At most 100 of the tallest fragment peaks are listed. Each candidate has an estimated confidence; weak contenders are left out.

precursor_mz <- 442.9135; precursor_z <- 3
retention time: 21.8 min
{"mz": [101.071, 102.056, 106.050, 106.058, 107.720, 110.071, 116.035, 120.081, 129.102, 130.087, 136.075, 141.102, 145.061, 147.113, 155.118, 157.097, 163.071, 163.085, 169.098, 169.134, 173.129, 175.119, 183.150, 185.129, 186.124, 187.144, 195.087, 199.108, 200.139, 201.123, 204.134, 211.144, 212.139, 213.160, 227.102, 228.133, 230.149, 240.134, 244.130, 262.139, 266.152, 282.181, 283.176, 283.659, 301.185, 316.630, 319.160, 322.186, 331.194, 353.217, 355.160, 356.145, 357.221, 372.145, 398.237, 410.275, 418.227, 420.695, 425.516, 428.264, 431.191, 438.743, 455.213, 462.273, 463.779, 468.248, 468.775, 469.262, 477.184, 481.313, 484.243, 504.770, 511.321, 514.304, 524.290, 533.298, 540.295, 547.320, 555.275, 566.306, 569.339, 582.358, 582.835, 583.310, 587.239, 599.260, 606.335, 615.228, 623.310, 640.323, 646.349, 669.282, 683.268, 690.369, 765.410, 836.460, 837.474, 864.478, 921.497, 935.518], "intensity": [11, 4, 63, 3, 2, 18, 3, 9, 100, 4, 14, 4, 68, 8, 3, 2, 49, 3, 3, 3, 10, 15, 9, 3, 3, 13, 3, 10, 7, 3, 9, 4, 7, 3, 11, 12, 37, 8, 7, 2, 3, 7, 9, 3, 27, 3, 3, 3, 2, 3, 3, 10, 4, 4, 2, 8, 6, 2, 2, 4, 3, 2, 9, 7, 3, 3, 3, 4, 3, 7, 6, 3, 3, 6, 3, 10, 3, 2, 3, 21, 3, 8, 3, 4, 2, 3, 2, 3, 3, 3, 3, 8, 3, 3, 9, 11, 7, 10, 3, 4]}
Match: TKAPLAKPEEVGS 99%
Formula: C58H99N15O20; Calculated mass: 1325.7191 Da; Error: -0.3 ppm; Bond coverage: 9 of 12; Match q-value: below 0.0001; Residues whose order the peaks leave open: T1-K2, K7-E9
Interpreted peaks: y1 (106.050), y2 (163.071), y3 (262.139), b2 (230.149), b3 (301.185), b4 (398.237), b5 (511.321), b6 (582.358), b9^2 (468.775), b10^2 (533.298), b11^2 (582.835), y2-H2O (145.061), y3-H2O (244.130), y6-H2O (599.260), y10-H2O^2 (504.770), b2-H2O (212.139), b3-H2O (283.176), b10-H2O^2 (524.290), internal APL (282.181), internal APLA (353.217), internal PEE (356.145), internal KAPL (410.275), internal PEEV (455.213), imm. E (102.056)

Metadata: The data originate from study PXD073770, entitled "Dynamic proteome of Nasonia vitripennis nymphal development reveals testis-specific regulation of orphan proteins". Organism(s): Nasonia vitripennis. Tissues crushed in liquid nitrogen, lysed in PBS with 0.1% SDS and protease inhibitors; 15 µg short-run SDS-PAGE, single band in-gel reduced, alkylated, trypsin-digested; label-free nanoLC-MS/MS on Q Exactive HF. Protein digestion was performed with trypsin. Which instrument? Q Exactive HF.